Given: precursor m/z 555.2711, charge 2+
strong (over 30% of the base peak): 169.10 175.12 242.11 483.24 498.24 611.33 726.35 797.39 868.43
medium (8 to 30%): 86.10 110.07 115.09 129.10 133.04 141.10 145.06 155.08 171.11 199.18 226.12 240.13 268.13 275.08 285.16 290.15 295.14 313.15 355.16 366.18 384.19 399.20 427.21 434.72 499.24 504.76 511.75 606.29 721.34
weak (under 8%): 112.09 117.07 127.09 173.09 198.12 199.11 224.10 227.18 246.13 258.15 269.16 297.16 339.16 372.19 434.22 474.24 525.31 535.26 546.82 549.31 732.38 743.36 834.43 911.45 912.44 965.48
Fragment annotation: 175.12 (y1 +R); 290.15 (y2 +D); 427.21 (y3 +H); 498.24 (y4 +A); 611.33 (y5 +L); 726.35 (y6 +D); 797.39 (y7 +A); 399.20 (y7 2+); 868.43 (y8 +A); 434.72 (y8 2+); 965.48 (y9 +P); 483.24 (y9 2+); 511.75 (y10 2+ +G); 145.06 (b2 +SG); 242.11 (b3 +P); 313.15 (b4 +A); 384.19 (b5 +A); 474.24 (y9-H2O 2+); 224.10 (b3-H2O); 295.14 (b4-H2O); 366.18 (b5-H2O); 117.07 (a2); 285.16 (a4); 127.09 (int GP-CO); 141.10 (int PA-CO); 155.08 (int GP); 169.10 (int PA); 226.12 (int GPA); 240.13 (int PAA); 297.16 (int GPAA); 355.16 (int PAAD); 86.10 (imm. L/I); 110.07 (imm. H); 112.09 (imm. R-NH3)
Candidate: SGPAADLAHDR (0.99)
Modified residues: none
Chemical formula: C45H72N16O17
Theoretical neutral mass: 1108.5261 Da
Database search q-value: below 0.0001
Source protein: ABC transport protein, ATP-binding component (FRAAL3531, Q0RJY6)
Position in protein: 228-238
Taxon: Frankia alni
Measured neutral mass: 1108.528 Da
Residues the ladder does not order: none

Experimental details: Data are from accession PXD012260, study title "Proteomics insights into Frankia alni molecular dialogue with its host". The sample was taken from Frankia alni ACN14a. Sample details: strain: ACN14a. The enzyme used for digestion was trypsin. Instrument = Q Exactive.